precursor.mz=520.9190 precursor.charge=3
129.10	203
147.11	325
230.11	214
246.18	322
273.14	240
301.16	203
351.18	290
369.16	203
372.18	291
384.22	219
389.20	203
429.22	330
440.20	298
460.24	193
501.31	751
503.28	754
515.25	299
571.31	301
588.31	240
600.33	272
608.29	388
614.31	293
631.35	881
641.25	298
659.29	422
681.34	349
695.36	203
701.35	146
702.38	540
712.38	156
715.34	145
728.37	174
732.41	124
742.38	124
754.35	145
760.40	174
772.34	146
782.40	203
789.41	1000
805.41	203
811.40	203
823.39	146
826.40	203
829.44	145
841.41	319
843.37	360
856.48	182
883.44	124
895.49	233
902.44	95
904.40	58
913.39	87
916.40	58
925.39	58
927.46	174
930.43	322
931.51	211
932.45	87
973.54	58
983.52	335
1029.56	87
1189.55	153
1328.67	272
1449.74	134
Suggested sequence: AASAAGDDLSAQAADVK, probability 99%
PTMs: none
Formula: C63H105N19O27
Theoretical neutral mass: 1559.7427 Da
Precursor mass error: -4.8 ppm
Precursor neutral mass: 1559.735 Da
Residues the ladder does not order: A1-S3, D7-L9, A13-D15, V16-K17
Labelled peaks:
ion	m/z
b3	230.11
y2	246.18
b5	372.18
b6	429.22
y5	503.28
precursor-NH3 3+	515.25
y6-NH3	614.31
y6	631.35
b8-H2O	641.25
y7	702.38
b9-H2O	754.35
b9	772.34
y8	789.41
b11	930.43
y12	1189.55

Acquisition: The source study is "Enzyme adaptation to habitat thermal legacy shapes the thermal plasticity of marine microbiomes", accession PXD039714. The sample: organism: marine sediment microbial community; material: marine sediment proteome. The peptides result from digestion with trypsin. Instrument of acquisition: TripleTOF 5600.